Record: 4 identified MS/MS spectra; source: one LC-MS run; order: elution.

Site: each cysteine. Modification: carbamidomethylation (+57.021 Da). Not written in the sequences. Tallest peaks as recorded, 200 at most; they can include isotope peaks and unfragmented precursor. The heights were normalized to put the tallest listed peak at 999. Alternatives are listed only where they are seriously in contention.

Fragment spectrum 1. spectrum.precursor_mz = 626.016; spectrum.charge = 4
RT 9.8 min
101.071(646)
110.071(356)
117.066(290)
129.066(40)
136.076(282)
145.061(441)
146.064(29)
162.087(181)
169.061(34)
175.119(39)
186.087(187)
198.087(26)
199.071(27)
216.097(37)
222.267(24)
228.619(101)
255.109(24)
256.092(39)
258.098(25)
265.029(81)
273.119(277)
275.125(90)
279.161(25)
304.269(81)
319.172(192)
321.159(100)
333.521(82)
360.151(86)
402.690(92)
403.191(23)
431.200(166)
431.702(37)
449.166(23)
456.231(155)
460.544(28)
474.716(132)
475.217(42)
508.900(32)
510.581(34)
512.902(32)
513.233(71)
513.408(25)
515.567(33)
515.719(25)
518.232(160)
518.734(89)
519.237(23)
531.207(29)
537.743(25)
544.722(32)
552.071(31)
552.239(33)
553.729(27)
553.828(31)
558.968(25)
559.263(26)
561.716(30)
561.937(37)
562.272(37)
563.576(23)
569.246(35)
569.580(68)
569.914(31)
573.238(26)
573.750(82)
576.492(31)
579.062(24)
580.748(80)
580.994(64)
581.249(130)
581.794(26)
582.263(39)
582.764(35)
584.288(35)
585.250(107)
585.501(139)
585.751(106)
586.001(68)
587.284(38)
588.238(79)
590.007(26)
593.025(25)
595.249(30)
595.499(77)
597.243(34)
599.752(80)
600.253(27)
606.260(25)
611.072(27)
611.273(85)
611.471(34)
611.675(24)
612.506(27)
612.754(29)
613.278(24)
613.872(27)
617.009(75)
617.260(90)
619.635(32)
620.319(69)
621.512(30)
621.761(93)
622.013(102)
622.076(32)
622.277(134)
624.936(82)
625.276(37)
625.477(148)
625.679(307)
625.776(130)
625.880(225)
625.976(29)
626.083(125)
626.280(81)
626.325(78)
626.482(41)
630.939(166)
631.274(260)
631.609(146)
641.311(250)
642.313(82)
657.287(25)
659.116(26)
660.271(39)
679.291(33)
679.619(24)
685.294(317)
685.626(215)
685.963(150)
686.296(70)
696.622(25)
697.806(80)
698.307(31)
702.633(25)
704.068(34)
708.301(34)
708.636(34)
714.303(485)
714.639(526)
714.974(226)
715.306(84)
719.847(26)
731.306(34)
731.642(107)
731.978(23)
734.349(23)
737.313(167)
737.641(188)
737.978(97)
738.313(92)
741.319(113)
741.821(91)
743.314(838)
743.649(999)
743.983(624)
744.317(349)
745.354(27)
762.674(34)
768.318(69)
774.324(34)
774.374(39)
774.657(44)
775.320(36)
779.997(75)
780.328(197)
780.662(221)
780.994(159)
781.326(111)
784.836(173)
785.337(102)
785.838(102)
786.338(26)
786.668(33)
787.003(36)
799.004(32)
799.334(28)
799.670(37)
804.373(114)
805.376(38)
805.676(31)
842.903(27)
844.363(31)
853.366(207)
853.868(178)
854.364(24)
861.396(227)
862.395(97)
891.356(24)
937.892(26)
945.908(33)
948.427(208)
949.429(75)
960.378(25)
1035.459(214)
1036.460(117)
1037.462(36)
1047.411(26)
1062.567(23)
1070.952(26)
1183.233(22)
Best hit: SGQSSYGQHSSGSSQSSGYGQHGSR as its M+1 isotope
Chance of being right: 90%
Next best: none
Assignments: Q immonium = 101.07 | H immonium = 110.07 | a2 = 117.07 | Y immonium = 136.08 | b2 = 145.06 | b2 13C = 146.06 | y1 = 175.12 | internal GQ = 186.09 | internal QS-H2O = 198.09 | internal QS = 216.10 | y4 2+ = 228.62 | b3-H2O = 255.11 | b3-NH3 = 256.09 | b3 = 273.12 | y3 = 319.17 | y6 2+ = 321.16 | b4 = 360.15 | y7 2+ = 402.69 | y7 2+ 13C = 403.19 | y8 2+ = 431.20 | y8 2+ 13C = 431.70 | y4 = 456.23 | y9 2+ = 474.72 | y9 2+ 13C = 475.22 | y10 2+ = 518.23 | y10 2+ 13C = 518.73 | y10 2+ 13C2 = 519.24 | b11-H2O 2+ = 544.72 | b11 2+ = 553.73 | y17 3+ = 569.25 | y17 3+ 13C = 569.58 | y17 3+ 13C2 = 569.91 | b12-H2O 2+ = 573.24 | y11-NH3 2+ = 573.75 | y11 2+ = 582.26 | y11 2+ 13C = 582.76 | y5 = 584.29 | y12-NH3 2+ = 617.26 | prec-NH3 4+ = 621.51 | prec-NH3 4+ 13C = 621.76 | prec-NH3 4+ 13C2 = 622.01 | y19 3+ = 630.94 | y19 3+ 13C = 631.27 | y19 3+ 13C2 = 631.61 | y6 = 641.31 | y6 13C = 642.31 | b14-H2O 2+ = 660.27 | y20 3+ = 685.29 | y20 3+ 13C = 685.63 | y20 3+ 13C2 = 685.96 | y20 3+ 13C3 = 686.30 | y14 2+ = 697.81 | y14 2+ 13C = 698.31 | y21 3+ = 714.30 | y21 3+ 13C = 714.64 | y21 3+ 13C2 = 714.97 | y21 3+ 13C3 = 715.31 | y15 2+ = 741.32 | y15 2+ 13C = 741.82 | y22 3+ = 743.31 | y22 3+ 13C = 743.65 | y22 3+ 13C2 = 743.98 | y22 3+ 13C3 = 744.32 | y16 2+ = 784.84 | y16 2+ 13C = 785.34 | y16 2+ 13C2 = 785.84 | y16 2+ 13C3 = 786.34 | y7 = 804.37 | y7 13C = 805.38 | y8-NH3 = 844.36 | y17 2+ = 853.37 | y17 2+ 13C = 853.87 | y17 2+ 13C2 = 854.36 | y8 = 861.40 | y8 13C = 862.40 | y19 2+ = 945.91 | y9 = 948.43 | y9 13C = 949.43 | y10 = 1035.46 | y10 13C = 1036.46 | y10 13C2 = 1037.46 | y21 2+ = 1070.95

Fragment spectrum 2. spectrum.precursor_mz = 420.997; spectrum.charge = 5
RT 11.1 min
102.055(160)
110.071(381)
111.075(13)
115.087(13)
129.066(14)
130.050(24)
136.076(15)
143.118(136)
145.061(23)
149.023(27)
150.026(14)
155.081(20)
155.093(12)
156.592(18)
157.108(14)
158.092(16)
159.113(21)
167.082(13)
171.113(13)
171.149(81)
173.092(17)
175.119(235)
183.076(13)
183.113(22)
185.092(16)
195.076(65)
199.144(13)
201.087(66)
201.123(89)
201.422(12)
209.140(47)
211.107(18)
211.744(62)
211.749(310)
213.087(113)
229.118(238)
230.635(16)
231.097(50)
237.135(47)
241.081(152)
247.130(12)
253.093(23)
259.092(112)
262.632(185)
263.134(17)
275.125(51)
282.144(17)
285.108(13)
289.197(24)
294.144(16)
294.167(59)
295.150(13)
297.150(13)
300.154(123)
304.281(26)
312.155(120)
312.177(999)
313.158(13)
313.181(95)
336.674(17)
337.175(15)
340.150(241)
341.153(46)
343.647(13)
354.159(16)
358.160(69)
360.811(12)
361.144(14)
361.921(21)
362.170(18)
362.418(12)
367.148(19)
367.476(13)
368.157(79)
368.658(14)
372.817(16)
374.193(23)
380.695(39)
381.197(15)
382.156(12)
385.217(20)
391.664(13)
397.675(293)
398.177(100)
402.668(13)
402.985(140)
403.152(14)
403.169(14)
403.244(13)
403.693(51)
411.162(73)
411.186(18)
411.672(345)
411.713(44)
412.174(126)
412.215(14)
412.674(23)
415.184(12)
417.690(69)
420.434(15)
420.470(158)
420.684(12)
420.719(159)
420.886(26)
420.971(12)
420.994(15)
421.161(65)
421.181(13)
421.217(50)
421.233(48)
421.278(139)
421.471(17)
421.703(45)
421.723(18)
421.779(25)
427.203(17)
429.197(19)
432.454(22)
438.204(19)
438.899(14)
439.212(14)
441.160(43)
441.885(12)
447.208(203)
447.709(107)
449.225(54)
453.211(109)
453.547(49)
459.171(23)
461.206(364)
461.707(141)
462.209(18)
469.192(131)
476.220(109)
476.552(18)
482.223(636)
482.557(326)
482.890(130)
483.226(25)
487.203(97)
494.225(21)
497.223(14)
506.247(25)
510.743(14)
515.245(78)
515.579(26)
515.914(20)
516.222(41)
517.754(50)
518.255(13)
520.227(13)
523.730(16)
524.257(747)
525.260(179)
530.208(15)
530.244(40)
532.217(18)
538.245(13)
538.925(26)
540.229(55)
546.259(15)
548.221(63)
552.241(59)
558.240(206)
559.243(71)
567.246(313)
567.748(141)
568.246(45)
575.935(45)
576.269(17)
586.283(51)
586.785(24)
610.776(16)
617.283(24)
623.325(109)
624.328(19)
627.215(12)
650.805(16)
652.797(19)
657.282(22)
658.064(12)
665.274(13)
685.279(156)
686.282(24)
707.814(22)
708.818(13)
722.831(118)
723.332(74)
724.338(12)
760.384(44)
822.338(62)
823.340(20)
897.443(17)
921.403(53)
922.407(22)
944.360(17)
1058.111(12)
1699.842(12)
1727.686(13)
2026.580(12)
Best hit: EEVEAVSGEHHHHVPDHR
Chance of being right: 99%
Next best: none
Assignments: a1 = 102.06 | H immonium = 110.07 | H immonium 13C = 111.08 | internal AV-CO = 143.12 | internal SG = 145.06 | y2 2+ = 156.59 | y1-H2O = 157.11 | y1-NH3 = 158.09 | internal AV = 171.11 | internal EA-CO = 173.09 | y1 = 175.12 | internal EA-H2O = 183.08 | internal PD-CO = 185.09 | internal EA = 201.09 | internal EV-CO = 201.12 | internal HV-CO = 209.14 | internal EV-H2O = 211.11 | internal PD = 213.09 | internal EV = 229.12 | a2 = 231.10 | internal HV = 237.14 | b2-H2O = 241.08 | internal HH-CO = 247.13 | internal DH = 253.09 | b2 = 259.09 | y4 2+ = 262.63 | y4 2+ 13C = 263.13 | internal HH = 275.13 | internal VEA-H2O = 282.14 | y2-H2O = 294.17 | internal VEA = 300.15 | internal VPD = 312.16 | y2 = 312.18 | internal VPD 13C = 313.16 | y2 13C = 313.18 | b3-H2O = 340.15 | b3-H2O 13C = 341.15 | b3 = 358.16 | internal HHV = 374.19 | y6 2+ = 380.70 | y6 2+ 13C = 381.20 | internal SGEH = 411.16 | prec 5+ = 420.99 | y3 = 427.20 | internal EVEA = 429.20 | y7 2+ = 449.23 | y11 3+ = 453.21 | y11 3+ 13C = 453.55 | b4-H2O = 469.19 | y12 3+ = 482.22 | y12 3+ 13C = 482.56 | y12 3+ 13C2 = 482.89 | y12 3+ 13C3 = 483.23 | b4 = 487.20 | y4-H2O = 506.25 | y13 3+ = 515.25 | y13 3+ 13C = 515.58 | y13 3+ 13C2 = 515.91 | y8 2+ = 517.75 | y8 2+ 13C = 518.26 | y4 = 524.26 | y4 13C = 525.26 | a5 = 530.24 | y14 3+ = 538.93 | b5-H2O = 540.23 | b5 = 558.24 | b5 13C = 559.24 | y9 2+ = 586.28 | y9 2+ 13C = 586.79 | y5 = 623.33 | y5 13C = 624.33 | y10 2+ = 650.81 | y12 2+ = 722.83 | y12 2+ 13C = 723.33 | y6 = 760.38 | y7 = 897.44

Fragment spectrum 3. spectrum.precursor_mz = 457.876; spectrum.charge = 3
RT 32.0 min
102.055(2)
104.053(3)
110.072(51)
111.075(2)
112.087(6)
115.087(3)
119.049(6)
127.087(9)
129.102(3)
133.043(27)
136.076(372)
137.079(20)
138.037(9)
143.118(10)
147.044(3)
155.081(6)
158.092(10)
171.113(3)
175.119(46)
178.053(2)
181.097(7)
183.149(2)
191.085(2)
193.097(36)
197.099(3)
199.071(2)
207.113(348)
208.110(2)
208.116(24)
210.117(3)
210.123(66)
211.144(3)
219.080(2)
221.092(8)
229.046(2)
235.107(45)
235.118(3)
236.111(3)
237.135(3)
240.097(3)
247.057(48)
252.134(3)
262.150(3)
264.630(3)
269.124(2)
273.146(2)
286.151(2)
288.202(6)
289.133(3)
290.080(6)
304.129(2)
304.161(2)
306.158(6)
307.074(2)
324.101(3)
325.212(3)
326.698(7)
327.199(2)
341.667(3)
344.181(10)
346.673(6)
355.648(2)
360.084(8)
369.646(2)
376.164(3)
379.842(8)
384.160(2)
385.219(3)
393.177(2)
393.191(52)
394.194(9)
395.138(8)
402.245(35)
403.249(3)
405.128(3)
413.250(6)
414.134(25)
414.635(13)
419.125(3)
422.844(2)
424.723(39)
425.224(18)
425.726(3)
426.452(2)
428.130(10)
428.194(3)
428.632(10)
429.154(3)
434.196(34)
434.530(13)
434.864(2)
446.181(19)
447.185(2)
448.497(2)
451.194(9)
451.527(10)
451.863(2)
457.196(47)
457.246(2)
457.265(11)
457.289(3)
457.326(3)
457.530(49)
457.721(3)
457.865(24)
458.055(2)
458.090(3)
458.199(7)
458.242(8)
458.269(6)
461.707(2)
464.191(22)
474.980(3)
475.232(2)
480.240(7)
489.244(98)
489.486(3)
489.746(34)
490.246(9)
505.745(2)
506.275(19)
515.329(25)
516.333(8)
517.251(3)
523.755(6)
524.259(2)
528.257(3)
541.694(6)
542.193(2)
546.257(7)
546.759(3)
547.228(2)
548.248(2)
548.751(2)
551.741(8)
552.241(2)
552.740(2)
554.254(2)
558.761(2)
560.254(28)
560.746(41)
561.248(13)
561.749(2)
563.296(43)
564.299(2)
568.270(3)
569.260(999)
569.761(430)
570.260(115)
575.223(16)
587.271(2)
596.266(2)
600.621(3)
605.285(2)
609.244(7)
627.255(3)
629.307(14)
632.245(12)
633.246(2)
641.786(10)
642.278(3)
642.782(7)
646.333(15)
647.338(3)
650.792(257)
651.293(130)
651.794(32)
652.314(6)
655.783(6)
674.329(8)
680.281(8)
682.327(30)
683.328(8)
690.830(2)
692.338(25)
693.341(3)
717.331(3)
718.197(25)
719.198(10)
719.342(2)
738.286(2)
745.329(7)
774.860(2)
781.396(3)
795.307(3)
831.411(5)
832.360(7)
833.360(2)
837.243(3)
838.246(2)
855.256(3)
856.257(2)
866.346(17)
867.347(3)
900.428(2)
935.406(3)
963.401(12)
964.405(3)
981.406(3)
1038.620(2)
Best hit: AYCERQ[+0.9840]GLSMR
Chance of being right: 99%
Next best: none
Assignments: E immonium = 102.06 | M immonium = 104.05 | R-NH3 immonium = 112.09 | C(cam) immonium = 133.04 | Y immonium = 136.08 | Y immonium 13C = 137.08 | internal GL-CO = 143.12 | y1-NH3 = 158.09 | internal GL = 171.11 | y1 = 175.12 | internal SM-CO = 191.09 | y3 2+ = 197.10 | a2 = 207.11 | a2 13C = 208.12 | internal SM = 219.08 | b2 = 235.11 | b2 13C = 236.11 | y5-H2O 2+ = 273.15 | internal ER = 286.15 | y2-NH3 = 289.13 | internal CE = 290.08 | y2 = 306.16 | internal YC = 324.10 | y6 2+ = 346.67 | y3-NH3 = 376.16 | y9 3+ = 379.84 | y3 = 393.19 | y3 13C = 394.19 | b3 = 395.14 | y7 2+ = 424.72 | y7 2+ 13C = 425.22 | y7 2+ 13C2 = 425.73 | y10 3+ = 434.20 | y10 3+ 13C = 434.53 | y10 3+ 13C2 = 434.86 | internal CER = 446.18 | internal CER 13C = 447.19 | y8-H2O 2+ = 480.24 | y8 2+ = 489.24 | y8 2+ 13C = 489.75 | y8 2+ 13C2 = 490.25 | y4 = 506.28 | y9-H2O 2+ = 560.25 | y9-NH3 2+ = 560.75 | y9-NH3 2+ 13C = 561.25 | y9-NH3 2+ 13C2 = 561.75 | y5 = 563.30 | y5 13C = 564.30 | y9 2+ = 569.26 | y9 2+ 13C = 569.76 | y9 2+ 13C2 = 570.26 | internal CERQ[+0.9840] = 575.22 | internal YCER = 609.24 | y10-H2O 2+ = 641.79 | y10-NH3 2+ = 642.28 | y10 2+ = 650.79 | y10 2+ 13C = 651.29 | y10 2+ 13C2 = 651.79 | y6-H2O = 674.33 | b5 = 680.28 | y6 = 692.34 | y6 13C = 693.34 | y7-NH3 = 831.41 | b7 = 866.35 | b7 13C = 867.35

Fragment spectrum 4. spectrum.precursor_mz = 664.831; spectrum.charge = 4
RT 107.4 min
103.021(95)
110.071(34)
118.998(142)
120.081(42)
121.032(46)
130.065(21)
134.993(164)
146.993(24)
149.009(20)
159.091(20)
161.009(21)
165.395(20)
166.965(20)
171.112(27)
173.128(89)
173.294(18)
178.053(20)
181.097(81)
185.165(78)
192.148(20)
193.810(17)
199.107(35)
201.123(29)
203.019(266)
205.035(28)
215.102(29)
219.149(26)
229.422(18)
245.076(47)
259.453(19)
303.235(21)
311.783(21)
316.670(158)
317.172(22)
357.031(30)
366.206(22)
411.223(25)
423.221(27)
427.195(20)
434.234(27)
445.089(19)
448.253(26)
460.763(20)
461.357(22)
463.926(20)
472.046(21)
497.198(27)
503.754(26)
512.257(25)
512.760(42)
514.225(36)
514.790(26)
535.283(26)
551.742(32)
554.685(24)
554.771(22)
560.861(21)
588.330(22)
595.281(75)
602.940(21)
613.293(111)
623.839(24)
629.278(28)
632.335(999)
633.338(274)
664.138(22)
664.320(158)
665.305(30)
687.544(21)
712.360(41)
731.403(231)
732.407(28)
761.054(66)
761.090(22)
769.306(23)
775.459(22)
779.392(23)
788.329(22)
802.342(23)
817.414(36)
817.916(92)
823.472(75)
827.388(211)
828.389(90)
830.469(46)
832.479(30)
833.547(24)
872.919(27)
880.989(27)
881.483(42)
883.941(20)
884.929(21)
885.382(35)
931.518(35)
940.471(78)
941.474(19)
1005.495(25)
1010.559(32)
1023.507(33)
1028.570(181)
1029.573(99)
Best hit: QNAAEVVDLTVDEDEPTVVPTTSAR
Chance of being right: 99%
Next best: none
Assignments: internal PT-CO = 171.11 | internal TV-CO = 173.13 | internal PT-H2O = 181.10 | internal PT = 199.11 | internal TV = 201.12 | internal VD = 215.10 | internal DE = 245.08 | y6 2+ = 316.67 | y6 2+ 13C = 317.17 | y7 2+ = 366.21 | y4 = 434.23 | b5-NH3 = 497.20 | b5 = 514.23 | y10 2+ = 514.79 | y5 = 535.28 | b6-H2O = 595.28 | b6 = 613.29 | y6 = 632.34 | y6 13C = 633.34 | b7 = 712.36 | y7 = 731.40 | y7 13C = 732.41 | b8 = 827.39 | b8 13C = 828.39 | y8 = 830.47 | y9 = 931.52 | b9 = 940.47 | b9 13C = 941.47 | y10-H2O = 1010.56 | b10-H2O = 1023.51 | y10 = 1028.57 | y10 13C = 1029.57

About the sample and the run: Organism(s): Homo sapiens. U2OS cells expressing lysine-deficient SUMO (K0-SUMO); SUMO-conjugated proteins purified, digested with Lys-C, SUMO-modified peptides enriched, measured unfractionated and in fractions F0-F6 on a Q Exactive HF. Experimental condition: strain: U2OS; material: cells; extract: SUMO-modified peptides enriched; method: Q Exactive HF, unfractionated; fraction: unfractionated. Fragmented using HCD.